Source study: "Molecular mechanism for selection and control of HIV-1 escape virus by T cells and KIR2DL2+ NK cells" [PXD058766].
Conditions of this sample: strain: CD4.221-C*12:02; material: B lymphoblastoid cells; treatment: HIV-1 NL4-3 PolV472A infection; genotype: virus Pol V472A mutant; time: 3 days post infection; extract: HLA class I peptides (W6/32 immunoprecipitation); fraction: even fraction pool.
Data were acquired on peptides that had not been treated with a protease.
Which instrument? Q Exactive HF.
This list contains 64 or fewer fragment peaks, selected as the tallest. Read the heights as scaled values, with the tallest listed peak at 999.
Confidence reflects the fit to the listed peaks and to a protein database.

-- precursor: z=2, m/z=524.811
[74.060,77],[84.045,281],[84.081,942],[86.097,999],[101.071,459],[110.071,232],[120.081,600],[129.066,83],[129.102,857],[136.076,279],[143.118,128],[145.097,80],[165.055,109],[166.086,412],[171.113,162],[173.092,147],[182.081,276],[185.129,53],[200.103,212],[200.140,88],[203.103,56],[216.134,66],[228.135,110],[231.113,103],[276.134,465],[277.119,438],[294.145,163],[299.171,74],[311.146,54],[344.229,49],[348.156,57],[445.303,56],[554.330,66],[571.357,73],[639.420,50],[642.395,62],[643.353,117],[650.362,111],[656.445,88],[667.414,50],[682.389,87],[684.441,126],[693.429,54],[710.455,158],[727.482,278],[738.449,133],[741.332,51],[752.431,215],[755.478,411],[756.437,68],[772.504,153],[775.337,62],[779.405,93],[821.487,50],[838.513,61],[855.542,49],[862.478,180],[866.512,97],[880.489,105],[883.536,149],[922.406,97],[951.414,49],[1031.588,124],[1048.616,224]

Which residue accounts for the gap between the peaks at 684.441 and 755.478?
The separation is 71.037, consistent with alanine (A) at residue mass 71.037.

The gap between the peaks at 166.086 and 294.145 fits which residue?
Measured gap 128.059 versus residue mass 128.059: a match to glutamine (Q).

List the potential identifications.
KSKLNLAQF (0.99)

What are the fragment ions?
y1	166.086
y2	294.145
b2	216.134
b3	344.229
b5	571.357
b6	684.441
b7	755.478
b8	883.536
y2-H2O	276.134
y2-NH3	277.119
y3-NH3	348.156
b5-NH3	554.330
b6-NH3	667.414
b7-NH3	738.449
b8-NH3	866.512
a6	656.445
a7	727.482
a8	855.542
precursor	1048.616
int NLA	299.171
imm Q-NH3	84.045
imm K-NH3	84.081
imm L/I	86.097
imm Q	101.071
imm F	120.081

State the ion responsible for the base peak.
m/z 86.097 corresponds to imm L/I, i.e. the immonium ion of leucine or isoleucine.

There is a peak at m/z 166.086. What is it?
The signal at m/z 166.086 is annotated y1: the last residue (F), charge 1+.